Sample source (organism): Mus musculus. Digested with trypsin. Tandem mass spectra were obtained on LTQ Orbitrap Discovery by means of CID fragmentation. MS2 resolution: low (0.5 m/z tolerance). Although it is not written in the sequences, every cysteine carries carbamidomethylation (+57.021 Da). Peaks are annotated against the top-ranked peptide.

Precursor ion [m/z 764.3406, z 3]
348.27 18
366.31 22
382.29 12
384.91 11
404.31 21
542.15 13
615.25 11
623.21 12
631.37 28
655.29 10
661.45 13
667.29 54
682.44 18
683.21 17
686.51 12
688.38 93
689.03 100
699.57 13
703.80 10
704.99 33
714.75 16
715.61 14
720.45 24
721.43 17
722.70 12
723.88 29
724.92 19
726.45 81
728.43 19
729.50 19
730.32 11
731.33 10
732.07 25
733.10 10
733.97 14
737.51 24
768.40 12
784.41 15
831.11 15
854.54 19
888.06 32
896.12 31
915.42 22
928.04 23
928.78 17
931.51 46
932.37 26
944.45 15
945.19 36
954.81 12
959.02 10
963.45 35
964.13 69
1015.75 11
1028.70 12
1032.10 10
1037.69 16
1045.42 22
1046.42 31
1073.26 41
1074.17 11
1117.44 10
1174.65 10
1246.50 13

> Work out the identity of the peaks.
404.31 y3 +WAK | 631.37 y5 +NI | 768.40 y6 +H | 384.91 y6^2 | 931.51 y7 +Y | 1045.42 y8 +N | 1174.65 y9 +E | 689.03 y11^2 +MA | 854.54 y14^2 +AEM | 928.04 y15^2 +M(ox) | 963.45 y16^2 +A | 1032.10 y17^2 +H | 726.45 y18^3 +L | 366.31 b3 +DLH | 655.29 b6 +AM(ox)A | 784.41 b7 +E | 915.42 b8 +M | 1046.42 b9 +M | 1117.44 b10 +A | 1246.50 b11 +E | 831.11 b14^2 +NYH | 888.06 b15^2 +N | 944.45 b16^2 +I | 1037.69 b17^2 +W | 1073.26 b18^2 +A | 932.37 y7 13C

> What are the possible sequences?
DLHAM(ox)AEMMAENYHNIWAK
P(correct): 0.99